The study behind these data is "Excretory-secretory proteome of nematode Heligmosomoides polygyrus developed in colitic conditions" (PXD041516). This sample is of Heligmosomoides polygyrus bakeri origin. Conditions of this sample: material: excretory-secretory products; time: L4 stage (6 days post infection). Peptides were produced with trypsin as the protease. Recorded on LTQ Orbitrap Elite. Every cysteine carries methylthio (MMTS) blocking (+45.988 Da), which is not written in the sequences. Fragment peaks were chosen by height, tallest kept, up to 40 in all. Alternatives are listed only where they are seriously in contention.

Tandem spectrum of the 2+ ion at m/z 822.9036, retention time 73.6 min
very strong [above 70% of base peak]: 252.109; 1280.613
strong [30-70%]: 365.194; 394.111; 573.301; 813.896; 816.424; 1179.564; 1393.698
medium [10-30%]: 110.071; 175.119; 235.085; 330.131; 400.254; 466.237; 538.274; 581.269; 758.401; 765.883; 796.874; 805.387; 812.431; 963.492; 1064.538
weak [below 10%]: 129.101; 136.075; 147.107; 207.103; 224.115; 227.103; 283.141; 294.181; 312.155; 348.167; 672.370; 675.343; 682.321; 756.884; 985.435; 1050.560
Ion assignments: 175.119 -> y1, 573.301 -> y5, 672.370 -> y6, 816.424 -> y8, 963.492 -> y9, 1064.538 -> y10, 1179.564 -> y11, 1280.613 -> y12, 1393.698 -> y13, 765.883 -> y14(2+), 252.109 -> b2, 365.194 -> b3, 466.237 -> b4, 581.269 -> b5, 682.321 -> b6, 756.884 -> y14-H2O(2+), 235.085 -> b2-NH3, 348.167 -> b3-NH3, 224.115 -> a2, 813.896 -> prec-H2O(2+), 227.103 -> int(PE), 110.071 -> imm(H)
Interpretation: NHLTDTFGSVPETAR
Confidence: firm, 99%
Other possibilities: nothing close
Cleavages seen: 10 of 14; Source protein: Aconitate hydratase (HPBE_LOCUS25747, A0A183GSS8); Taxon: Heligmosomoides polygyrus; Stretches of unproven order: G8-S9, P11-A14